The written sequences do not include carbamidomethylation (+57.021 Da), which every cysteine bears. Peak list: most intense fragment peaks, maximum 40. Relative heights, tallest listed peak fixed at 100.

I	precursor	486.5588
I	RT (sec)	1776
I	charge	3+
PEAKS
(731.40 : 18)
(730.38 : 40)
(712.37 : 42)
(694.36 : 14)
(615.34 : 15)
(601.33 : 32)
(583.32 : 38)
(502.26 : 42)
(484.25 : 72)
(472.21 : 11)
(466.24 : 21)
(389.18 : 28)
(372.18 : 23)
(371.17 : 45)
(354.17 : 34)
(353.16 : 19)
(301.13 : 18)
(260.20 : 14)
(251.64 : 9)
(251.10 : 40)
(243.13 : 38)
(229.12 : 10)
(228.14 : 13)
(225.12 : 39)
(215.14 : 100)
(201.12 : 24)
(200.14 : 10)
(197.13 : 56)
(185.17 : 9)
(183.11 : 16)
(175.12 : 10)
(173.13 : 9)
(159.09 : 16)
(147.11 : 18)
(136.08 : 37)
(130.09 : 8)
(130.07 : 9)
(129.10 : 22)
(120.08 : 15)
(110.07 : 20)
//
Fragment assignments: 147.11 is y1, 260.20 is y2, 615.34 is y5, 129.10 is y1-H2O, 130.09 is y1-NH3, 251.10 is a2, 110.07 is immonium H, 136.08 is immonium Y
Proposed sequence: DYYHYTPEEIK (0.90)
Modified residues: none
Chemical formula: C68H92N14O22
Mass error: +2.4 ppm
Share of listed intensity explained: 16%
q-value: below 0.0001
Neutral mass: 1456.655 Da

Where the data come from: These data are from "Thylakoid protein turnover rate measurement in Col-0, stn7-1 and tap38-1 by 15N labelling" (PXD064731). Sample: Arabidopsis thaliana. Experimental condition: strain: Col-0; genotype: wild type; treatment: 15N metabolic labelling. Cleaved with trypsin. These are HCD spectra acquired on Orbitrap Exploris 240.